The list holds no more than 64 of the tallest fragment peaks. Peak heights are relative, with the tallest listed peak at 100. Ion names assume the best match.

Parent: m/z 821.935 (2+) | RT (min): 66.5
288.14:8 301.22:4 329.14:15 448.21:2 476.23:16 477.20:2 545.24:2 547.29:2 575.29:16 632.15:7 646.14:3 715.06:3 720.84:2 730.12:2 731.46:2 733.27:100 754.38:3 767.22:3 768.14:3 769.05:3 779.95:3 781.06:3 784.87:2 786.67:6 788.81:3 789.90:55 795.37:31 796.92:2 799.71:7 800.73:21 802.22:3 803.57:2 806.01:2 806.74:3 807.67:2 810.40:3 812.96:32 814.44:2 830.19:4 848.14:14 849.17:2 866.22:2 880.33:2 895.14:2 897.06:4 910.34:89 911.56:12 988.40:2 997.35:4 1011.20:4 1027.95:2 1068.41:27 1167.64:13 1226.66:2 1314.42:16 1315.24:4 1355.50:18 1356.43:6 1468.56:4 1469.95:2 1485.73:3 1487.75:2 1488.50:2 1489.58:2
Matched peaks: y2 +LR (288.14); y5 +GAE (545.24); y6 +T (646.14); y7 +S (733.27); y8 +N[+0.9840] (848.14); y10 +GY (1068.41); y11 +V (1167.64); y12 +F (1314.42); b1 +[+229.1629]-V (329.14); b2 +F (476.23); b3 +V (575.29); b4 +G (632.15); b5 +Y (795.37); b6 +N[+0.9840] (910.34); b7 +S (997.35); b11 (1355.50); b12 +L (1468.56); a1 (301.22); a2 (448.21); a3 (547.29); precursor-H2O++ (812.96); b2 isotope (477.20); y8 isotope (849.17); y12 isotope (1315.24); b11 isotope (1356.43)
Plausible peptides:
* [+229.1629]-VFVGYN[+0.9840]STGAELR (0.99)
Elemental formula: C71[13C]4H116N17[15N]O23
Intensity explained: 70%
Backbone bonds with an ion: 10 of 12
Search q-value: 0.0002
Source protein: Synaptotagmin-1 (Syt1, P46096)
Residues: 376-388
Taxon: Mus musculus
Neutral mass: 1641.855 Da
Stretches of unproven order: G9-E11

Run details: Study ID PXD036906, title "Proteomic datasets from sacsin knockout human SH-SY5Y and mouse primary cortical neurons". Sample organism: Mus musculus. Peptides were produced with trypsin as the protease. Fragmentation technique: CID. Expect fragment mass errors of up to 0.5 m/z.